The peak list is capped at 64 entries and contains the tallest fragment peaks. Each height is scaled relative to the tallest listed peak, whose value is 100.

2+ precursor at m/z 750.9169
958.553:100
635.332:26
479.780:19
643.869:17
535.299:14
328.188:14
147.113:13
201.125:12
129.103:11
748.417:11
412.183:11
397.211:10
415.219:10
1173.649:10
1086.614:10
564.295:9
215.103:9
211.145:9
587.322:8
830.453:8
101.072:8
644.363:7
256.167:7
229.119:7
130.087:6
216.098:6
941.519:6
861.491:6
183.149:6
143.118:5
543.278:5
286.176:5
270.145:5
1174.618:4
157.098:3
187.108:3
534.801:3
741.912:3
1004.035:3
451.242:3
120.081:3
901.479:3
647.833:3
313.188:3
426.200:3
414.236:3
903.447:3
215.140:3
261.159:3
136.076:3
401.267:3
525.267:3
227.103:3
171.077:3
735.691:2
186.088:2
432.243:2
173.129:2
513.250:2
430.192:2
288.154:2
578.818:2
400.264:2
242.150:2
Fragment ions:
y8: 958.55
y5: 635.33
y8(2+): 479.78
y11(2+): 643.87
y9-17(2+): 535.30
b3: 328.19
y1: 147.11
int LS: 201.13
y1-18: 129.10
y6: 748.42
b4-18: 397.21
b4: 415.22
y10: 1173.65
y9: 1086.61
y4: 564.30
b2: 215.10
int PL: 211.15
y10(2+): 587.32
immonium Q: 101.07
int DL: 229.12
y1-17: 130.09
int SQ: 216.10
y8-17: 941.52
y7: 861.49
int PL-28: 183.15
b5: 543.28
int IAT: 286.18
a2: 187.11
y9-18(2+): 534.80
precursor-18(2+): 741.91
b5-18: 525.27
int LS-28: 173.13
y10-17(2+): 578.82
ID: VDLSQPLIATC(cam)RK - near certain, 99%
Modifications: carbamidomethylation on C11; Chemical formula: C64H113N19O20S; Theoretical neutral mass: 1499.8130 Da; Error: +4.2 ppm; Cleavages seen: 9 of 12; Protein match: Thiosulfate sulfurtransferase (TST, Q16762)

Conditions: In terms of species, the sample is from Homo sapiens. Recorded for this sample: material: colorectal tissue, microdissected cells (FFPE); clinical group: cancer. The proteins underwent trypsin digestion. Fragmentation used: HCD.